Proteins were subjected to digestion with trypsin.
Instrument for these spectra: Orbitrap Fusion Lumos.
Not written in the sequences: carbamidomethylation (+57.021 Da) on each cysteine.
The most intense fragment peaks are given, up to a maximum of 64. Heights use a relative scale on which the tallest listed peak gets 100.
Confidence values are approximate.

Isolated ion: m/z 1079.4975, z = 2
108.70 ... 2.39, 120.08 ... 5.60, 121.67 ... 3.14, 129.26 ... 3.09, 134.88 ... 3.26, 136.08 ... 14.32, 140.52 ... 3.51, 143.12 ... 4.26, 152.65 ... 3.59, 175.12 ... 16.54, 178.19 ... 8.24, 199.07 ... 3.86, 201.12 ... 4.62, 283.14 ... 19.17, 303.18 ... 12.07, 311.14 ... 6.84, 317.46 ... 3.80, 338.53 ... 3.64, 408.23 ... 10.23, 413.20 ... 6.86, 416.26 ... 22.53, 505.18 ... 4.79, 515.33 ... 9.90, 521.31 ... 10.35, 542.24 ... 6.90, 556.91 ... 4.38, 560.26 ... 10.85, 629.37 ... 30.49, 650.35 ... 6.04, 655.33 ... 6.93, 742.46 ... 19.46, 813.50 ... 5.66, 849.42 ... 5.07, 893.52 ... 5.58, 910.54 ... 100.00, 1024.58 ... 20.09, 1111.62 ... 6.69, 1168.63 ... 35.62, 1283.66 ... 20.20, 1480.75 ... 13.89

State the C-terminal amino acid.
R = arginine.

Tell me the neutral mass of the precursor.
2156.980 Da [(m/z − 1.00728) × 2].

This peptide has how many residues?
Peptide length = 19 residues.

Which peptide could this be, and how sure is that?
* YFSSENM[Oxidation]DGSNPALNVLQR (confidence 99%)

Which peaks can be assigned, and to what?
910.54 y8; 1168.63 y11; 629.37 y5; 416.26 y3; 1283.66 y12; 1024.58 y9; 742.46 y6; 283.14 a2; 175.12 y1; 136.08 imm Y; 1480.75 y14-CH4SO; 303.18 y2; 515.33 y4; 311.14 b2; 1111.62 y10; 813.50 y7; 120.08 imm F; 893.52 y8-NH3

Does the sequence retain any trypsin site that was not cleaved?
Count: 0.

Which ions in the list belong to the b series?
b2.

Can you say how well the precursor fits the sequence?
+0.4 ppm, based on a calculated m/z of 1079.4971.